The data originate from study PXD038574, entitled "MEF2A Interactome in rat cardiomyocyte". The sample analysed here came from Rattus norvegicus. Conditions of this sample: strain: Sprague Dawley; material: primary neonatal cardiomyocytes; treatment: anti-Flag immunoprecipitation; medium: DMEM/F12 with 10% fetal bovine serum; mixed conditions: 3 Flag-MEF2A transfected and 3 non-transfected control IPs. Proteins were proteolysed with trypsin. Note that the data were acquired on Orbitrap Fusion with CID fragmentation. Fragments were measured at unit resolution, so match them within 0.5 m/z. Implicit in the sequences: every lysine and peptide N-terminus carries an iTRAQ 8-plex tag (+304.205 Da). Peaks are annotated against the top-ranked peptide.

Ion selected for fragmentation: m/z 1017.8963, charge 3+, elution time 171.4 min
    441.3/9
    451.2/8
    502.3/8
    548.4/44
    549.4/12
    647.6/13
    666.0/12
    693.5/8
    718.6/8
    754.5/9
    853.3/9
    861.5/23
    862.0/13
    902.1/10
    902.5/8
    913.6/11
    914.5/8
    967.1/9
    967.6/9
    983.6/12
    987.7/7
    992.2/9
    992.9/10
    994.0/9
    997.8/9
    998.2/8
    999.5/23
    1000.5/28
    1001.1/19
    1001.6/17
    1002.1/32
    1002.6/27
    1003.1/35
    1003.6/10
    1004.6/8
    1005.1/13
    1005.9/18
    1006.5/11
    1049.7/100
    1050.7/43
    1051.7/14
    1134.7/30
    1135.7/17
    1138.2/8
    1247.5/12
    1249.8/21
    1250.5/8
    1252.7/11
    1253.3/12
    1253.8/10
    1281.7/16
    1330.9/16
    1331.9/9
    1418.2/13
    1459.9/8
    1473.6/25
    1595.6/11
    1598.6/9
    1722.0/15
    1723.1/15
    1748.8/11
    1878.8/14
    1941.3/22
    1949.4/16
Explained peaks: 1049.7 y7, 548.4 y2, 1002.1 b17²⁺, 1134.7 b9, 861.5 b14²⁺, 1249.8 b10, 1135.7 b9 13C, 1330.9 y10, 1722.0 b14, 1723.1 b14 13C, 647.6 y3, 549.4 y2 13C, 666.0 y10²⁺, 1252.7 b22²⁺, 902.1 y14²⁺, 1331.9 y10 13C, 441.3 y5²⁺, 718.6 y4, 1459.9 b12
Possible identities:
* IAAFADAAVDPIDFPLAPAYAVPK (99%)
Chemical formula: C131[13C]14H223N31[15N]2O38; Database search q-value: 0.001; Taxon: Rattus norvegicus; Neutral mass: 3050.667 Da